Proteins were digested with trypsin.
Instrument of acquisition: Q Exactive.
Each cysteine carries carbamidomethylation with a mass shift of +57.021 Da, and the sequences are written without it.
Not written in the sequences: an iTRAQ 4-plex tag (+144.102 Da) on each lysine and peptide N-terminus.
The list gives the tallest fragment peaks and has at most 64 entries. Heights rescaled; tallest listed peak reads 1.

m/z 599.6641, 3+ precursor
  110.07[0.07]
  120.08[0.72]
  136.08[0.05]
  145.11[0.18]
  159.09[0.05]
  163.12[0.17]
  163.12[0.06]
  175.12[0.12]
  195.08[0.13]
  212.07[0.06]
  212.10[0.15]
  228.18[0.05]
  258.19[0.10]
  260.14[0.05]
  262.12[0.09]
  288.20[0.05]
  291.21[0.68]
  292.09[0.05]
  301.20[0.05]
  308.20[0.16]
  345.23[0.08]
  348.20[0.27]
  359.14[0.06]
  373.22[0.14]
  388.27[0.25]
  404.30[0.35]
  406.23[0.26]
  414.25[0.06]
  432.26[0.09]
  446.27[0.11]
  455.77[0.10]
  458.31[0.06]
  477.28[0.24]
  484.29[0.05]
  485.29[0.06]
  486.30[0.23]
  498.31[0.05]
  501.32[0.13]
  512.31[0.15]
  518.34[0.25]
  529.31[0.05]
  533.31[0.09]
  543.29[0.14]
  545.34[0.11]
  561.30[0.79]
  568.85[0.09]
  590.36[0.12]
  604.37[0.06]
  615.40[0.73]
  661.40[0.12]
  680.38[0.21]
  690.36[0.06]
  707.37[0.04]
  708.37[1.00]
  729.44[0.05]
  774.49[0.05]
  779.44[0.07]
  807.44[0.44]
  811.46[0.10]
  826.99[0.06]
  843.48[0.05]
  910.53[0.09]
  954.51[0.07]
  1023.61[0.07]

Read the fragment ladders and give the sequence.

Precursor m/z = 599.6641, charge = 3+, neutral mass = 1795.970 Da.

The y ladder begins at 19.018 (water plus a proton) and is read from the C-terminus:
y1 291.21: +272.19 = K(+144.10)
y2 404.30: +113.09 = L/I
y3 518.34: +114.04 = N
y4 615.40: +97.06 = P
y5 729.44: +114.04 = N
y6 843.48: +114.04 = N
Last y ion to MH+: 953.50 = an unassigned stretch

b ladder, read from the N-terminal end, beginning with a proton (1.007):
b1 258.19: +257.18 = L/I with the terminal +144.10
b2 345.23: +87.04 = S
b3 432.26: +87.03 = S
b4 561.30: +129.04 = E
b5 708.37: +147.07 = F
b6 807.44: +99.07 = V
b7 954.51: +147.07 = F

It matches LSSEFVFNNPNIK, which is 1795.971 Da by calculation. The ladders do not distinguish L from I.

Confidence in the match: 0.99
Peak labels:
120.08	Imm-F
145.11	tag ion
212.10	internal NP
258.19	b1
262.12	internal FN
291.21	y1
308.20	y4 2+
345.23	b2
404.30	y2
414.25	b3-H2O
432.26	b3
501.32	y3-NH3
518.34	y3
533.31	a4
543.29	b4-H2O
561.30	b4
615.40	y4
680.38	a5
690.36	b5-H2O
708.37	b5
729.44	y5
779.44	a6
807.44	b6
843.48	y6
954.51	b7